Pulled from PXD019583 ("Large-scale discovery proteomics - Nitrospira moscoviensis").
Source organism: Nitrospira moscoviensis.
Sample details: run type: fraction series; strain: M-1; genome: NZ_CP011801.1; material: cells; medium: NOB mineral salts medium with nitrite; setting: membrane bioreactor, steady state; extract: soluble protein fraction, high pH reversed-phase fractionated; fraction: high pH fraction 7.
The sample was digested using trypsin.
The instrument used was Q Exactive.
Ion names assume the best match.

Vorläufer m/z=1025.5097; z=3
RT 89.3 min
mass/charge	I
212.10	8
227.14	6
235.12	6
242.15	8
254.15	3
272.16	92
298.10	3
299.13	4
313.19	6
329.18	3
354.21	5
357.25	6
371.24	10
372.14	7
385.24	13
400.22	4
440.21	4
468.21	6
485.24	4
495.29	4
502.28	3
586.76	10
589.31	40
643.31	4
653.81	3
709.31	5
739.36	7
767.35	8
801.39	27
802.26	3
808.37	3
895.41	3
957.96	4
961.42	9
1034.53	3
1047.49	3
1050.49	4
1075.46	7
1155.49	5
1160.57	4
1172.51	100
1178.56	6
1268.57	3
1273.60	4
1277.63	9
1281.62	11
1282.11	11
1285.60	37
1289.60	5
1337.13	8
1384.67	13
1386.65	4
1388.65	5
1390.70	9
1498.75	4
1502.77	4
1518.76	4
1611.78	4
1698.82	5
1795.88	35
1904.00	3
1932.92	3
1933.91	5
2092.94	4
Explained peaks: 212.10 [int. PN] | 235.12 [int. HP] | 242.15 [int. LQ] | 254.15 [b(3)-H2O] | 272.16 [b(3)] | 298.10 [int. C[+57.0215]H] | 299.13 [int. PSN] | 313.19 [int. ALQ] | 354.21 [y(3)-NH3] | 357.25 [a(4)] | 371.24 [y(3)] | 385.24 [b(4)] | 495.29 [b(5)-H2O] | 502.28 [y(4)] | 586.76 [y(10)++] | 589.31 [y(5)] | 643.31 [y(11)++] | 739.36 [b(8)-NH3] | 801.39 [y(7)] | 957.96 [y(17)-H2O++] | 961.42 [y(8)] | 1075.46 [y(9)] | 1155.49 [y(10)-NH3] | 1172.51 [y(10)] | 1268.57 [y(11)-NH3] | 1281.62 [y(23)++] | 1285.60 [y(11)] | 1337.13 [y(24)-NH3++] | 1384.67 [y(12)] | 1611.78 [y(14)] | 1698.82 [y(15)] | 1795.88 [y(16)] | 1932.92 [y(17)] | 1933.91 [y(17) 13C]
Potential peptides:
  SLALQGADILC[+57.0215]HPSNLVLPNC[+57.0215]PDSMPVR	0.99
Mods: carbamidomethylation on C11 and carbamidomethylation on C21 | Formula: C131H216N38O41S3 | Calculated monoisotopic mass: 3073.5147 Da | Precursor mass error: -2.4 ppm | Share of listed intensity explained: 78% | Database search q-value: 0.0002 | From protein: Putative N-carbamoyl-D-amino acid hydrolase (NITMOv2_3595, A0A0K2GHA1) | Location: 153-180 | Species: Nitrospira moscoviensis | Observed mass: 3073.507 Da